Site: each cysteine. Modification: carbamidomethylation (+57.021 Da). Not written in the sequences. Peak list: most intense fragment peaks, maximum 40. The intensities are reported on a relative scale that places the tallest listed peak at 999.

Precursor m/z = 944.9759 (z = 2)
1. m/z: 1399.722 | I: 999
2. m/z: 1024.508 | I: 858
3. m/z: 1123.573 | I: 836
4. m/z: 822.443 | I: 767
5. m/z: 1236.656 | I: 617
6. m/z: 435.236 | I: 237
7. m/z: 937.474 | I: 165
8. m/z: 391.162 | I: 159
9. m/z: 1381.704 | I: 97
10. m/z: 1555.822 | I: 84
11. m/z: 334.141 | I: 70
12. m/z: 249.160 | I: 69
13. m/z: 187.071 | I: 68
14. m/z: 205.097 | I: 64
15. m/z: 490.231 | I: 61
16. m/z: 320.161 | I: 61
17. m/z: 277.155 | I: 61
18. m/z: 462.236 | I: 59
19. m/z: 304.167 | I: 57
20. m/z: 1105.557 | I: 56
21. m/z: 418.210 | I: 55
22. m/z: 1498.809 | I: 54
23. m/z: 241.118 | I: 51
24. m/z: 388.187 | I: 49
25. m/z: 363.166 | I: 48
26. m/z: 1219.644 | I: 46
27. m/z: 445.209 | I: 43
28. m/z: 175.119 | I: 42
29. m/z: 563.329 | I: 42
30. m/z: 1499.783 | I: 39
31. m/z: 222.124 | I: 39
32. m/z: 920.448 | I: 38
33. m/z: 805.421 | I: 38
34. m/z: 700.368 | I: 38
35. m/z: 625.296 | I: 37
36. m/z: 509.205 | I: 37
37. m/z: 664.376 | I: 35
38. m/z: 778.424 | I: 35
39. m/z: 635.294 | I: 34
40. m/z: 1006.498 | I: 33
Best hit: GEFGVYLVSDGTTKPYR - secure, 99%
Elemental formula: C86H129N21O27
Theoretical neutral mass: 1887.9367 Da
Intensity explained: 94%
Bond coverage: 13 of 16
Source protein: Complex I-49kD (g.26513, A0A1B6EN86)
Residues: 319-335
Neutral mass: 1887.937 Da
Stretches of unproven order: G1-E2, G11-T12, P15-Y16
Annotated peaks: y1+ at 175.119, y3+ at 435.236, y4+ at 563.329, y5+ at 664.376, y7+ at 822.443, y8+ at 937.474, y9+ at 1024.508, y10+ at 1123.573, y11+ at 1236.656, y12+ at 1399.722, y12++ at 700.368, y13+ at 1498.809, y14+ at 1555.822, b2+ at 187.071, b3+ at 334.141, b4+ at 391.162, b5+ at 490.231, y3-NH3+ at 418.210, y7-NH3+ at 805.421, y8-NH3+ at 920.448, y9-H2O+ at 1006.498, y10-H2O+ at 1105.557, y11-NH3+ at 1219.644, y12-H2O+ at 1381.704, a4+ at 363.166, a5+ at 462.236, internal FG at 205.097, internal YL-CO at 249.160, internal YL at 277.155, internal FGV at 304.167, internal GVY at 320.161

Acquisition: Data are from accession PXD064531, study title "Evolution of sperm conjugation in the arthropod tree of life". Sample details: organism: Cuerna striata; material: spermatostyles (pooled from several males); extract: SDS-PAGE gel slice, in-gel tryptic digest; fraction: gel slice 3. The digest was prepared with trypsin. Which instrument? Orbitrap Fusion Lumos.